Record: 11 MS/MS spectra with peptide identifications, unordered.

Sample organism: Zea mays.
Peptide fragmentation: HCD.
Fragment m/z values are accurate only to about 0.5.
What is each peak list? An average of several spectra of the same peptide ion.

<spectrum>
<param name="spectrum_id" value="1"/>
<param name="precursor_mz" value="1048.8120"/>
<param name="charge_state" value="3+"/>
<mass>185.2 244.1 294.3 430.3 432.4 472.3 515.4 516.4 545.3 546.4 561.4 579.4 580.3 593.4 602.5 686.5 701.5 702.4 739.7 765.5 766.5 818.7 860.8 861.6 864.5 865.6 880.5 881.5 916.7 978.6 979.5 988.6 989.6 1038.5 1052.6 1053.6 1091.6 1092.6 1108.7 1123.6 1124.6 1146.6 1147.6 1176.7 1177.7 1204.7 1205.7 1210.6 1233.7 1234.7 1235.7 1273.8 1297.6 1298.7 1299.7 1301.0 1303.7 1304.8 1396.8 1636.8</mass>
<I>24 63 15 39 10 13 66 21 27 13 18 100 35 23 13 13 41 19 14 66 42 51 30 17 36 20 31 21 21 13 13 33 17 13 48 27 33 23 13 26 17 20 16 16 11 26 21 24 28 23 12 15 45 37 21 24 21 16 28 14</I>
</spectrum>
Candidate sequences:
1. NEWDPSGDHVGVDLGGIVSSATADWPTSM(+15.99)K: 90%
Formula: C135H202N36O49S
Share of listed intensity explained: 49%
Identified fragments: y5 579.4 | y6 765.5 | b2 244.1 | b16++ 818.7 | y9 1052.6 | y12 1297.6 | y6 iso1 766.5 | b3 430.3 | y12 iso1 1298.7 | y5 iso1 580.3 | y7 880.5 | y13 1396.8 | b4 545.3 | y9 iso1 1053.6 | y10 1123.6 | y11 1210.6 | y26++ 1301.0 | y7 iso1 881.5 | y5-H2O 561.4 | y10 iso1 1124.6 | y2 294.3

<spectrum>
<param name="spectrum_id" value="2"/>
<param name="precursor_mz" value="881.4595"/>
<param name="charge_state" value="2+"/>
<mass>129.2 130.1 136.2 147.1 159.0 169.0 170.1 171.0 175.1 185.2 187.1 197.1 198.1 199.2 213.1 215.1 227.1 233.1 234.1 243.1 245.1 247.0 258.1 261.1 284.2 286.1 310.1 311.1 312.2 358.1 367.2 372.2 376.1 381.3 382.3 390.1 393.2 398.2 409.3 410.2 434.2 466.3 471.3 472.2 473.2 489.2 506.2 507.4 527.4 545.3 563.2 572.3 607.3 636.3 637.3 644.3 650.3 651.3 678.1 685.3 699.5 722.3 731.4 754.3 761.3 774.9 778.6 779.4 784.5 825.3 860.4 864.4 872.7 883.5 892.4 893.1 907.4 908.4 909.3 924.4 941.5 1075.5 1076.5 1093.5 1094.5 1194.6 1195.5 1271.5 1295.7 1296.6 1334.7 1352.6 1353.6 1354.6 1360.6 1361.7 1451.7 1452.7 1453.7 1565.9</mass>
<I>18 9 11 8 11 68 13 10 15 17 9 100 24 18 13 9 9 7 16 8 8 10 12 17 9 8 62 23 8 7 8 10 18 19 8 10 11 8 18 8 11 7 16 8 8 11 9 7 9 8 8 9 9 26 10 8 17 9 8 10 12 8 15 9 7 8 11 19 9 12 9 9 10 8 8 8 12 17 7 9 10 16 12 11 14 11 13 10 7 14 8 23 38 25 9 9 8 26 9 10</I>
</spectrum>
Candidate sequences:
1. PVLVGTTSVEQ(+0.98)SESLSK: 99%
Formula: C75H128N18O30
Share of listed intensity explained: 42%
Identified fragments: b2 197.1 | a2 169.0 | b3 310.1 | y13 1353.6 | y14 1452.7 | y13 iso1 1354.6 | a4 381.3 | y7 779.4 | y1-H2O 129.2 | b4 409.3 | y6 650.3 | y8 908.4 | y2 234.1 | y10 1094.5 | y12 1296.6 | y11 1195.5 | y4 434.2 | y15 1565.9 | precursor-H2O++ 872.7 | y6 iso1 651.3 | y14 iso1 1453.7 | y5 563.2 | y1 147.1 | y5-H2O 545.3 | b5 466.3 | y7-H2O 761.3 | y8 iso1 909.3

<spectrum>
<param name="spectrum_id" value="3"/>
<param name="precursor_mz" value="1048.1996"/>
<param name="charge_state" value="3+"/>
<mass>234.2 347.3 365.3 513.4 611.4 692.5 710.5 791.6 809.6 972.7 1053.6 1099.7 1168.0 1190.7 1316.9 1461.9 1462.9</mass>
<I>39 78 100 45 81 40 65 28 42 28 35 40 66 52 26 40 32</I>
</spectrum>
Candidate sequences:
1. NLHFVVVGGGPTGVEFAASLHDFVTEDLSK: 90%
Formula: C143H216N36O44
Share of listed intensity explained: 87%
Identified fragments: b3 365.3 | b5 611.4 | y3 347.3 | y23++ 1168.0 | b6 710.5 | y10 1190.7 | b7 809.6 | y13 1461.9 | y6 692.5 | y2 234.2 | y9 1053.6 | y13 iso1 1462.9 | y7 or b7-H2O 791.6 | y28+++ 972.7

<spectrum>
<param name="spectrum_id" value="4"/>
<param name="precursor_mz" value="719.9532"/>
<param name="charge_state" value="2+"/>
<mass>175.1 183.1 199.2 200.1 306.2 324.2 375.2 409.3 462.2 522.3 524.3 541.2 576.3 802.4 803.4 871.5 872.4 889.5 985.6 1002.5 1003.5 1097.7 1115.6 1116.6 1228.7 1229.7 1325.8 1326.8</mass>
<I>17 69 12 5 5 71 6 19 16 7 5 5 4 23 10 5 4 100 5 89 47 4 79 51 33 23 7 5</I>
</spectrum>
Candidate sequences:
1. LPILLSNILSTVR: 99%
Formula: C66H119N17O18
Share of listed intensity explained: 95%
Identified fragments: y8 889.5 | y9 1002.5 | y10 1115.6 | b3 324.2 | a2 183.1 | y10 iso1 1116.6 | y9 iso1 1003.5 | y11 1228.7 | y11 iso1 1229.7 | y7 802.4 | a4 409.3 | y1 175.1 | y4 462.2 | y7 iso1 803.4 | y12 1325.8 | a5 522.3 | y3 375.2 | b3-H2O 306.2 | y8-H2O 871.5 | y12 iso1 1326.8 | y9-NH3 985.6 | y10-H2O 1097.7

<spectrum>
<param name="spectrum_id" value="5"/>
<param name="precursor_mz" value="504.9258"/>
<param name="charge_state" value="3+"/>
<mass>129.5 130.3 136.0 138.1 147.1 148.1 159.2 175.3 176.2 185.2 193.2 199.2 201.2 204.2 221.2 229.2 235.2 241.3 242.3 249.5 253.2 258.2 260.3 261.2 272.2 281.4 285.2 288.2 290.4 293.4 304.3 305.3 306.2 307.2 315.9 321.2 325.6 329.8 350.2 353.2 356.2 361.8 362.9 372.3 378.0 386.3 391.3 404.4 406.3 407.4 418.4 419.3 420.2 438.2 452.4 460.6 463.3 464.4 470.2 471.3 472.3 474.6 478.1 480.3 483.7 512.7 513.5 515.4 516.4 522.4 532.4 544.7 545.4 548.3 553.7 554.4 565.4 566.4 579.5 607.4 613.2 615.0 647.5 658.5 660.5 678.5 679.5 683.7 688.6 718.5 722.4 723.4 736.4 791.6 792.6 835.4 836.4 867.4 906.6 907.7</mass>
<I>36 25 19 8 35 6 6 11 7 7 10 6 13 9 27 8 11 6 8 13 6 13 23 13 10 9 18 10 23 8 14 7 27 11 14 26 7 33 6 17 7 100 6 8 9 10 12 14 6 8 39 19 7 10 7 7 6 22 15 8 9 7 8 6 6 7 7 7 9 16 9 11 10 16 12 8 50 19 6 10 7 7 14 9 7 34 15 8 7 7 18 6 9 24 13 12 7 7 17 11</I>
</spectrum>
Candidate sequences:
1. M(+15.99)HANHDLITGFLK: 99%
Formula: C67H105N19O19S
Share of listed intensity explained: 43%
Identified fragments: b6++ 361.8 | y5 565.4 | b7++ 418.4 | y1 147.1 | y6 678.5 | y7 791.6 | y2 260.3 | y4 464.4 | y5 iso1 566.4 | b6 722.4 | b2 285.2 | y8 906.6 | y5-NH3 548.3 | y9++ 522.4 | y6 iso1 679.5 | b4 470.2 | b5++ 304.3 | y7 iso1 792.6 | b7 835.4 | y8 iso1 907.7 | b5 607.4 | b9-H2O++ 516.4 | y3 407.4 | y2-H2O 242.3 | y11++ 615.0 | b7 iso1 836.4 | y6-H2O 660.5 | b3 356.2 | b6 iso1 723.4 | y10++ 579.5

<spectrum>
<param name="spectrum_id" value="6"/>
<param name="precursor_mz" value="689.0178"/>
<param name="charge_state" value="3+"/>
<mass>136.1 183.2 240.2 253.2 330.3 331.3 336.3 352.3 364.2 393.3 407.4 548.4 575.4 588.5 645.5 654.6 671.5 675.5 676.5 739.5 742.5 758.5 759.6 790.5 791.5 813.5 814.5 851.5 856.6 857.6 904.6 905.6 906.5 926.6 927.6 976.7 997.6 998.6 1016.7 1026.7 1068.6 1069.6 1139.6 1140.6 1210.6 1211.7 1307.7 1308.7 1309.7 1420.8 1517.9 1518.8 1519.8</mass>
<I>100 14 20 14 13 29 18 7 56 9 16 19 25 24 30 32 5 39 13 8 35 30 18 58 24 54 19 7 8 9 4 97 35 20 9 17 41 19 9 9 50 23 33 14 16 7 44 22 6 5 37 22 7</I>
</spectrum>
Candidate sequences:
1. LAPEHPLPAAYDDSWAALK: 99%
Formula: C96H141N23O28
Share of listed intensity explained: 71%
Identified fragments: imm. Y 136.1 | y8 905.6 | y7 790.5 | y9 1068.6 | y12 1307.7 | b10 997.6 | y6 675.5 | y14 1517.9 | y8 iso1 906.5 | y10 1139.6 | y12++ 654.6 | b7 758.5 | b6 645.5 | y3 331.3 | y7 iso1 791.5 | y5 588.5 | y9 iso1 1069.6 | y14 iso1 1518.8 | y12 iso1 1308.7 | b9 926.6 | b5 548.4 | b10 iso1 998.6 | y18++ 976.7 | y11 1210.6 | y10 iso1 1140.6 | y6 iso1 676.5 | b4-H2O 393.3 | b9 iso1 927.6 | b14++ 739.5 | y11 iso1 1211.7 | y13 1420.8

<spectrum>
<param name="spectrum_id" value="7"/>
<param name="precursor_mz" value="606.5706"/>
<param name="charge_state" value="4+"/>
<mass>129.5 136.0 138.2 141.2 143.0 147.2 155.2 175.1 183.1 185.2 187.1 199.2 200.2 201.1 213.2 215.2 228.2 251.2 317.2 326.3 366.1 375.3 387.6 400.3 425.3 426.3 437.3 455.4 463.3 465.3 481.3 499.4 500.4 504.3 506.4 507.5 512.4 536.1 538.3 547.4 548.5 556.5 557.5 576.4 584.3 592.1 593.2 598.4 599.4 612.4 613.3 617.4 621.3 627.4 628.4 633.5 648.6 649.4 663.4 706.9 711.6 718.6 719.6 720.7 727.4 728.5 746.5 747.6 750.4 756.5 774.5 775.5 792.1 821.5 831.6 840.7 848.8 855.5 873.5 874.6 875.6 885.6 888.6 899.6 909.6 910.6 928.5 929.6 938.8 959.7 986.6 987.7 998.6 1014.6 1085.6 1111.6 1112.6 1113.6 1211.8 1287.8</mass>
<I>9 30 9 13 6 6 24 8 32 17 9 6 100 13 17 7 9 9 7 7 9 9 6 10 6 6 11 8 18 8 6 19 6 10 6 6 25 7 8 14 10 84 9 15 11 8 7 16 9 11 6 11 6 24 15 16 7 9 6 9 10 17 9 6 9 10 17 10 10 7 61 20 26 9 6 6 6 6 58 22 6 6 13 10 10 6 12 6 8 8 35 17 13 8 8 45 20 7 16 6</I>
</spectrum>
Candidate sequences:
1. NLPDIHLGLYSDVIVFDHVEK: 99%
Formula: C112H171N27O33
Share of listed intensity explained: 31%
Identified fragments: a2 200.2 | y6 774.5 | y7 873.5 | y8 986.6 | y4 512.4 | y5 627.4 | y7 iso1 874.6 | y6 iso1 775.5 | y8 iso1 987.7 | y7++ 437.3 | b11++ 612.4 | b2 228.2 | y3 375.3 | y9 1085.6 | y6-H2O 756.5 | y11 1287.8 | y1 147.2 | y7-H2O 855.5

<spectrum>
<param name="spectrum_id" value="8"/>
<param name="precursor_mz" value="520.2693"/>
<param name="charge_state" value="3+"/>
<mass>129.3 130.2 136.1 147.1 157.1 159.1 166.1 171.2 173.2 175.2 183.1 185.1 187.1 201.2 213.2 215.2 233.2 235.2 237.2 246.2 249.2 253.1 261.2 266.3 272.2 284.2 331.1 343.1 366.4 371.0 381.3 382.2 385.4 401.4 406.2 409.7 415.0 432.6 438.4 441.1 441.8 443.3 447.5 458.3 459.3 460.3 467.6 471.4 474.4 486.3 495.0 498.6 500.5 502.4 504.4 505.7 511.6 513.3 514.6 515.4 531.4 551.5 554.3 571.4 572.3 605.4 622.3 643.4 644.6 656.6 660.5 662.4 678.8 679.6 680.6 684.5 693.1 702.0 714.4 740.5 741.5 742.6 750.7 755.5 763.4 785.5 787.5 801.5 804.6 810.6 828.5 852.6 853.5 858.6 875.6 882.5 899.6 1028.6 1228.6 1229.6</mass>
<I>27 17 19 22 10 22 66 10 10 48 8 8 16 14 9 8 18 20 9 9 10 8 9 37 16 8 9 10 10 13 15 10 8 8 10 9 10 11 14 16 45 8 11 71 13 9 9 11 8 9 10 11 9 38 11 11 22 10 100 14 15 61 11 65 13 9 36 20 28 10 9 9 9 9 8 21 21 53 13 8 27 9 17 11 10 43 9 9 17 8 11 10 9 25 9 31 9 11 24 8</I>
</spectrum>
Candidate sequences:
1. RDADLLGSAEAERR: 99%
Formula: C62H107N23O24
Share of listed intensity explained: 46%
Identified fragments: precursor-H2O+++ 514.6 | b4 458.3 | y2++ 166.1 | b5 571.4 | y10++ 551.5 | y13++ 702.0 | y1 175.2 | y4++ 266.3 | y12++ 644.6 | b7 741.5 | b12 1228.6 | b13++ or y13-H2O++ 693.1 | y5-NH3 643.4 | b2 272.2 | y4 531.4 | y8++ 438.4 | b4 iso1 459.3 | b5 iso1 572.3 | y6-NH3 714.4 | b10 1028.6 | b5-NH3 554.3 | b8 828.5 | b8++ 415.0 | y9++ 495.0 | y6++ 366.4 | y8 875.6 | b9 899.6 | b7 iso1 742.6 | y5 660.5 | y3-NH3 443.3 | b12 iso1 1229.6

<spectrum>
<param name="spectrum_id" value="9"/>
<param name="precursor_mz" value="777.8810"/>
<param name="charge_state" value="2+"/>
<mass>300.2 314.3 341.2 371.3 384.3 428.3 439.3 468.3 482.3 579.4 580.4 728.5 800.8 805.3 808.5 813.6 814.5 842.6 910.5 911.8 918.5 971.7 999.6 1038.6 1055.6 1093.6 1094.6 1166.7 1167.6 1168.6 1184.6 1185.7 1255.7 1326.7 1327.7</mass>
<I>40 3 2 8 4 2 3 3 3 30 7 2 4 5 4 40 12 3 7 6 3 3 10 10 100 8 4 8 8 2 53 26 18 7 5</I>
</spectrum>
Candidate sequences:
1. LDAAEGANSFGLFSR: 90%
Formula: C68H103N19O23
Share of listed intensity explained: 82%
Identified fragments: y10 1055.6 | y11 1184.6 | b3 300.2 | y7 813.6 | y5 579.4 | y11 iso1 1185.7 | y12 1255.7 | y7 iso1 814.5 | y10-NH3 1038.6 | b4 371.3 | y11-H2O 1166.7 | y13 1326.7 | y8-NH3 910.5 | y5 iso1 580.4 | y13 iso1 1327.7 | b5-H2O 482.3

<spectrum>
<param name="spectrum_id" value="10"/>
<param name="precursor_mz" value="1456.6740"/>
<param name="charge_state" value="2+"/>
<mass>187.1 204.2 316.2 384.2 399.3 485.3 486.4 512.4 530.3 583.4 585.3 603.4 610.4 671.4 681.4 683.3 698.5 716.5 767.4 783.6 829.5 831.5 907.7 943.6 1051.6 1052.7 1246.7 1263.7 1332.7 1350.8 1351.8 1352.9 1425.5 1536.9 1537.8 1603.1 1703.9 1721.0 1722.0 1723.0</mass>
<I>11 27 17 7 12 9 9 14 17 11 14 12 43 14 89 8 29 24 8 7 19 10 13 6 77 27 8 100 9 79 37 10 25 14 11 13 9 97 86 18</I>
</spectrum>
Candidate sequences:
1. LTEGEWIDTM(+15.99)PSWSPDGSLIAFSSNR: 90%
Formula: C128H190N32O44S
Share of listed intensity explained: 80%
Identified fragments: y12 1263.7 | y16 1721.0 | y6 681.4 | y16 iso1 1722.0 | y13 1350.8 | y10 1051.6 | y5 610.4 | y13 iso1 1351.8 | b6-H2O 698.5 | y10 iso1 1052.7 | b6 716.5 | b7 829.5 | a3 316.2 | b5 530.3 | b5-H2O 512.4 | y14 1536.9 | y8 907.7 | a2 187.1 | y14 iso1 1537.8 | y13-H2O 1332.7 | y16-NH3 1703.9 | y12-NH3 1246.7 | b4-NH3 384.2

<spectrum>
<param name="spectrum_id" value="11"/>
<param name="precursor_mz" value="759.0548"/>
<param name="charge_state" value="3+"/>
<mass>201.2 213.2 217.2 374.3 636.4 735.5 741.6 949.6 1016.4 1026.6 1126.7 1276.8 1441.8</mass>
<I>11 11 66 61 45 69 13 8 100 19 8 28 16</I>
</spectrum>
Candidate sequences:
1. MLAAILRDN(+0.98)GVDGGGVVFDAGAR: 90%
Formula: C97H159N29O32S
Share of listed intensity explained: 87%
Identified fragments: y21++ 1016.4 | y7 735.5 | a2 217.2 | y4 374.3 | y6 636.4 | y14 1276.8 | b15 1441.8 | a7 741.6